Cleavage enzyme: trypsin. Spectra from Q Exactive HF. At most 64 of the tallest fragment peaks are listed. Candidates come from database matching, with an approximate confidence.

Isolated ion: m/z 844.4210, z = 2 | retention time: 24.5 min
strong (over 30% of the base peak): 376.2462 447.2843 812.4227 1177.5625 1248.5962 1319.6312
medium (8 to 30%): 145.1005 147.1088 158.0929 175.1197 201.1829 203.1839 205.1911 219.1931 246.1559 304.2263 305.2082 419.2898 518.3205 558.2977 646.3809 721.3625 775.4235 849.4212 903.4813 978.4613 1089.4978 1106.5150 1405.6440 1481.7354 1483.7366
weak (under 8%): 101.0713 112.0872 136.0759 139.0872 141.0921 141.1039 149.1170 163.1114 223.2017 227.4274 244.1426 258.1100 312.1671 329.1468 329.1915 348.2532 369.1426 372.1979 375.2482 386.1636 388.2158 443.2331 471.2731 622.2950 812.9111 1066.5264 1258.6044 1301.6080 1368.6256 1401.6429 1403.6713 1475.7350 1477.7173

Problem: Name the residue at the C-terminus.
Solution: R, arginine.

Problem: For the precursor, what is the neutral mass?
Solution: 1686.827 Da, the result of (m/z minus 1.00728) times 2.

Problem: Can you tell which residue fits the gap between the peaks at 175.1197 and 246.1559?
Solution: Observed 71.0362, residue mass 71.0371, matched to alanine (A).

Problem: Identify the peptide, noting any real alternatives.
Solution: {"(+304.21)-AAAQEQYSAAM(+15.99)AR": 0.99}

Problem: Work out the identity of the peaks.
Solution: imm Q = 101.0713, imm R-NH3 = 112.0872, imm Y = 136.0759, y1-NH3 = 158.0929, y1 = 175.1197, y2 = 246.1559, internal AQE = 329.1468, y3-CH4SO = 329.1915, a1 = 348.2532, b1 = 376.2462, internal QEQ = 386.1636, a2 = 419.2898, b2 = 447.2843, b3 = 518.3205, y6-CH4SO = 558.2977, y6 = 622.2950, b4 = 646.3809, y7-CH4SO = 721.3625, b5 = 775.4235, precursor-CH4SO^2 = 812.4227, y8-CH4SO = 849.4212, b6 = 903.4813, y9-CH4SO = 978.4613, b7 = 1066.5264, y10-CH4SO = 1106.5150, y11-CH4SO = 1177.5625, y12-CH4SO = 1248.5962

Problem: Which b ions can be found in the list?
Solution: b1, b2, b3, b4, b5, b6 and b7.

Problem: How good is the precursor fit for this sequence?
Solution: Using the theoretical m/z of 844.4224, one obtains an error of -1.6 ppm.

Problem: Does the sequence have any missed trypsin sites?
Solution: No missed sites.